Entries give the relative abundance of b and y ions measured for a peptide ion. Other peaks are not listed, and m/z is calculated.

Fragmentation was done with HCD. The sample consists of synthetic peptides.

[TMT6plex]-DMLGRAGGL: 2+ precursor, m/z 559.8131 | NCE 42
345.197 <1.000> = b1
476.238 <0.960> = b2
774.429 <0.920> = y8
589.322 <0.790> = b3
132.102 <0.550> = y1
189.123 <0.540> = y2
646.343 <0.420> = b4
401.726 <0.410> = b5^2+
530.305 <0.320> = y6
643.389 <0.180> = y7
246.145 <0.150> = y3
317.182 <0.110> = y4
494.266 <0.090> = b8^2+
473.283 <0.080> = y5
437.244 <0.050> = b6^2+
465.755 <0.040> = b7^2+

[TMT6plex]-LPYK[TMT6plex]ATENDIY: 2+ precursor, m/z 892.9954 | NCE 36
745.916 <1.000> = b9^2+
343.254 <0.880> = b1
1442.736 <0.190> = y10
631.381 <0.120> = b7^2+
688.403 <0.120> = b8^2+
516.336 <0.090> = b5^2+
566.860 <0.080> = b6^2+
603.370 <0.070> = b3
802.458 <0.060> = b10^2+
440.307 <0.040> = b2
1182.620 <0.040> = y8
182.081 <0.020> = y1
295.165 <0.020> = y2
960.628 <0.020> = b4
1031.665 <0.020> = b5
1345.684 <0.020> = y9
1490.826 <0.010> = b9

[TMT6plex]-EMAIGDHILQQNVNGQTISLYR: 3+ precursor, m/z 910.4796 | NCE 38
492.245 <1.000> = b7^2+
846.423 <0.780> = b6
548.787 <0.200> = b8^2+
561.290 <0.200> = b3
674.374 <0.120> = b4
983.482 <0.120> = b7
1051.553 <0.120> = y9
175.119 <0.110> = y1
359.213 <0.090> = b1
605.329 <0.090> = b9^2+
490.253 <0.080> = b2
538.298 <0.080> = y4
669.358 <0.070> = b10^2+
731.396 <0.070> = b5
937.510 <0.070> = y8
1264.664 <0.070> = y11
338.182 <0.050> = y2
752.430 <0.040> = y6
1150.621 <0.040> = y10
1392.723 <0.040> = y12
1520.782 <0.040> = y13
651.382 <0.030> = y5
733.387 <0.030> = b11^2+
1096.566 <0.030> = b8
1633.866 <0.030> = y14
451.266 <0.020> = y3
790.409 <0.020> = b12^2+
880.489 <0.010> = y7
1209.650 <0.010> = b9

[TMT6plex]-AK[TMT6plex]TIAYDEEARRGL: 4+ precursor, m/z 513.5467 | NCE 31
415.728 <1.000> = y7^2+
286.685 <0.588> = y5^2+
611.366 <0.588> = b7^2+
472.321 <0.255> = b5^2+
351.206 <0.216> = y6^2+
740.408 <0.137> = b9^2+
436.802 <0.118> = b4^2+
675.887 <0.118> = b8^2+
553.852 <0.078> = b6^2+
329.736 <0.039> = b2^2+
380.260 <0.020> = b3^2+
590.291 <0.020> = y10^2+

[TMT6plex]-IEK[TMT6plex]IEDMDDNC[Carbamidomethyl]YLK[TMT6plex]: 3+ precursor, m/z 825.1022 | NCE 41
376.276 <1.000> = y1
593.858 <0.590> = b6^2+
489.360 <0.430> = y2
774.405 <0.320> = b9^2+
472.297 <0.310> = b2
343.254 <0.300> = b1
716.892 <0.240> = b8^2+
652.423 <0.210> = y3
831.426 <0.190> = b10^2+
536.344 <0.170> = b5^2+
926.497 <0.150> = y5
415.281 <0.140> = b3^2+
812.454 <0.110> = y4
471.823 <0.100> = b4^2+
829.555 <0.090> = b3
1041.524 <0.080> = y6
1186.708 <0.080> = b6
1287.591 <0.060> = y8
659.378 <0.040> = b7^2+
911.442 <0.040> = b11^2+
942.639 <0.030> = b4
1071.681 <0.030> = b5
1432.776 <0.030> = b8
1531.661 <0.030> = y10
1156.551 <0.020> = y7
1402.618 <0.020> = y9
1547.803 <0.020> = b9

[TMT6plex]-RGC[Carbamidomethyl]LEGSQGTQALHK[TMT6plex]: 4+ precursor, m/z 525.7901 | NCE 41
376.276 <1.000> = y1
513.335 <0.890> = y2
257.171 <0.580> = y2^2+
587.795 <0.480> = b9^2+
702.349 <0.390> = b11^2+
559.285 <0.330> = b8^2+
638.319 <0.310> = b10^2+
495.255 <0.300> = b7^2+
626.419 <0.210> = y3
423.229 <0.170> = b5^2+
451.739 <0.170> = b6^2+
697.456 <0.120> = y4
737.867 <0.110> = b12^2+
313.713 <0.050> = y3^2+
845.450 <0.050> = b5
989.504 <0.040> = b7
349.232 <0.030> = y4^2+
358.707 <0.030> = b4^2+
443.293 <0.030> = b2
902.472 <0.030> = b6
1275.631 <0.030> = b10
302.165 <0.020> = b3^2+
492.295 <0.020> = y7^2+
603.323 <0.020> = b3
794.409 <0.020> = b13^2+
829.430 <0.020> = y13^2+
1117.562 <0.020> = b8
1174.584 <0.020> = b9
222.150 <0.010> = b2^2+
825.514 <0.010> = y5

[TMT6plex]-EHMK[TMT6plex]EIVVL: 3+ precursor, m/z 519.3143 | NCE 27
663.386 <1.000> = b7^2+
613.852 <0.492> = b6^2+
231.170 <0.220> = y2
712.920 <0.220> = b8^2+
557.310 <0.203> = b5^2+
132.102 <0.068> = y1
492.789 <0.051> = b4^2+
496.272 <0.034> = b2

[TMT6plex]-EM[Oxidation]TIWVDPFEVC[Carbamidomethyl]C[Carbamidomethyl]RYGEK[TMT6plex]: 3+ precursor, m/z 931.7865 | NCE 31
837.402 <1.000> = y11^2+
1120.555 <0.260> = b7
376.276 <0.100> = y1
1037.490 <0.080> = y14^2+
650.821 <0.060> = y8^2+
720.380 <0.060> = b4
359.213 <0.040> = b1
894.916 <0.040> = y12^2+
1094.032 <0.040> = y15^2+
725.403 <0.030> = y4
944.450 <0.030> = y13^2+
1005.528 <0.030> = b6
562.340 <0.020> = y3
607.296 <0.020> = b3
906.459 <0.020> = b5
1144.556 <0.020> = y16^2+
1218.073 <0.020> = y17^2+
506.248 <0.010> = b2
881.504 <0.010> = y5

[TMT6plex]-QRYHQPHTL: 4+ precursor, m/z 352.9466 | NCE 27
407.730 <1.000> = b4^2+
471.759 <0.630> = b5^2+
257.669 <0.230> = b2^2+
314.842 <0.200> = b5^3+
132.102 <0.130> = y1
339.200 <0.120> = b3^2+
392.879 <0.120> = b7^3+
272.156 <0.110> = b4^3+
233.150 <0.100> = y2
426.562 <0.100> = b8^3+
467.261 <0.100> = y4
588.815 <0.090> = b7^2+
370.208 <0.080> = y3
520.285 <0.080> = b6^2+
677.393 <0.050> = b3
234.134 <0.020> = y4^2+
347.193 <0.020> = b6^3+
358.229 <0.020> = b1
814.452 <0.020> = b4

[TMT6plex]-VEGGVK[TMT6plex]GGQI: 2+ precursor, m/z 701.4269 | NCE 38
329.239 <1.000> = b1
635.880 <1.000> = b9^2+
458.281 <0.890> = b2
1073.615 <0.810> = y9
944.573 <0.600> = y8
514.829 <0.580> = b6^2+
571.850 <0.460> = b8^2+
731.461 <0.440> = y5
572.324 <0.420> = b4
671.393 <0.380> = b5
543.340 <0.230> = b7^2+
887.551 <0.110> = y7
830.530 <0.100> = y6